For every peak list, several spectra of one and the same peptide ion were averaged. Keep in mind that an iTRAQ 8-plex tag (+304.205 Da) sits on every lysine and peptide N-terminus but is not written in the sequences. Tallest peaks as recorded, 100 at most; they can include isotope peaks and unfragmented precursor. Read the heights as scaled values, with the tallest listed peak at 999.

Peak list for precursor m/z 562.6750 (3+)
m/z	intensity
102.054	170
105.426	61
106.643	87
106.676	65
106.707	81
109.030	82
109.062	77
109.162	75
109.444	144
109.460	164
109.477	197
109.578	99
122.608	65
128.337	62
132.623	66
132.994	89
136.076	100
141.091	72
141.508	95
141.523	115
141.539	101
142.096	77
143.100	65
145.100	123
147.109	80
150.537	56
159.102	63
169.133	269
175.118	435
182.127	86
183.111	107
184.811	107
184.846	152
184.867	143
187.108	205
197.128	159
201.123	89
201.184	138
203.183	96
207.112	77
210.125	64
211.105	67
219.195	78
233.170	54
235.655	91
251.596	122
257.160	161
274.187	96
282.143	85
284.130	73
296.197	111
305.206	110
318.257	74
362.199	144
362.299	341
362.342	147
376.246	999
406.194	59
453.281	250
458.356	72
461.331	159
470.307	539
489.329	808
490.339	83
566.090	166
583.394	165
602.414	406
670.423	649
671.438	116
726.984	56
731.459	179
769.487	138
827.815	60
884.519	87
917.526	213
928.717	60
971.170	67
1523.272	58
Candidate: ALLEADVSLPVVR (99%)
Calculated mass: 1685.0030 Da | Share of listed intensity explained: 57% | Cleavages seen: 11 of 12 | Order taken from the database: P10-V11
Ions assigned:
y1: 175.12
y2: 274.19
y4: 470.31
y4++: 235.66
y5: 583.39
y6: 670.42
y7: 769.49
y8: 884.52
y10+++: 362.20
b1: 376.25
b2: 489.33
b3: 602.41
b4: 731.46
b6: 917.53
y2-NH3: 257.16
y4-NH3: 453.28
a2: 461.33
internal PV-CO: 169.13
internal SL-H2O: 183.11
internal VS: 187.11
internal PV: 197.13
internal SL: 201.12
internal PVV: 296.20
E immonium: 102.05
b2 iso1: 490.34

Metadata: Organism(s): Arabidopsis thaliana. Frag. method: HCD.